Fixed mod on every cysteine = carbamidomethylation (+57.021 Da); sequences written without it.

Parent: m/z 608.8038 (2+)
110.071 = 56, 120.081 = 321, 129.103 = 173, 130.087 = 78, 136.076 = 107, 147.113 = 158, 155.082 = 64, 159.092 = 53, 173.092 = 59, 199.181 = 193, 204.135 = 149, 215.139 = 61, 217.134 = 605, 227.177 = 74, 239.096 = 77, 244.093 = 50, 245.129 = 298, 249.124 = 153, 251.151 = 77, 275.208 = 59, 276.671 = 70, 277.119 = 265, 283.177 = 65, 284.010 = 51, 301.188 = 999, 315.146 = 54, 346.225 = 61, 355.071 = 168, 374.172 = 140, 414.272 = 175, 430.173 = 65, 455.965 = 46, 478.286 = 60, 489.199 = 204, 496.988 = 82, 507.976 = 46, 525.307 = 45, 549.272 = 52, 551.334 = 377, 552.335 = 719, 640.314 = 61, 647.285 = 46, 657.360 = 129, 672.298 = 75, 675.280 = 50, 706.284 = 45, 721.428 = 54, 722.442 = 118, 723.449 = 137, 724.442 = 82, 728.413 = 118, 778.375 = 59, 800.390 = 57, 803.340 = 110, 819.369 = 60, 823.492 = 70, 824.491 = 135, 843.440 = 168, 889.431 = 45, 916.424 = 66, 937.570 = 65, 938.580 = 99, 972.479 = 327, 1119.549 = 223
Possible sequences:
1) PFEDWQLPGK (prob. 99%)
Formula: C58H81N13O16
Mass error: +0.5 ppm
From protein: Connector enhancer of kinase suppressor of ras 1 (CNKSR1, Q969H4)
Location: 27-36
Assigned peaks:
110.071 = 56 n/a, 120.081 = 321 Imm-F, 129.103 = 173 y1-H2O, 130.087 = 78 y1-NH3, 136.076 = 107 n/a, 147.113 = 158 y1, 155.082 = 64 int PG, 159.092 = 53 Imm-W, 173.092 = 59 n/a, 199.181 = 193 n/a, 204.135 = 149 y2, 215.139 = 61 n/a, 217.134 = 605 a2, 227.177 = 74 n/a, 239.096 = 77 n/a, 244.093 = 50 n/a, 245.129 = 298 b2, 249.124 = 153 int FE-CO, 251.151 = 77 n/a, 275.208 = 59 n/a, 276.671 = 70 n/a, 277.119 = 265 int FE, 283.177 = 65 y3-H2O, 284.010 = 51 n/a, 301.188 = 999 y3, 315.146 = 54 int WQ, 346.225 = 61 n/a, 355.071 = 168 n/a, 374.172 = 140 b3, 414.272 = 175 y4, 430.173 = 65 int DWQ, 455.965 = 46 n/a, 478.286 = 60 n/a, 489.199 = 204 b4, 496.988 = 82 n/a, 507.976 = 46 n/a, 525.307 = 45 y5-NH3, 549.272 = 52 n/a, 551.334 = 377 n/a, 552.335 = 719 n/a, 640.314 = 61 n/a, 647.285 = 46 a5, 657.360 = 129 n/a, 672.298 = 75 n/a, 675.280 = 50 b5, 706.284 = 45 n/a, 721.428 = 54 n/a, 722.442 = 118 n/a, 723.449 = 137 n/a, 724.442 = 82 n/a, 728.413 = 118 y6, 778.375 = 59 n/a, 800.390 = 57 n/a, 803.340 = 110 b6, 819.369 = 60 n/a, 823.492 = 70 n/a, 824.491 = 135 n/a, 843.440 = 168 y7, 889.431 = 45 n/a, 916.424 = 66 b7, 937.570 = 65 n/a, 938.580 = 99 n/a, 972.479 = 327 y8, 1119.549 = 223 y9

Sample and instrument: This one is from Homo sapiens. Method used for fragmentation: HCD.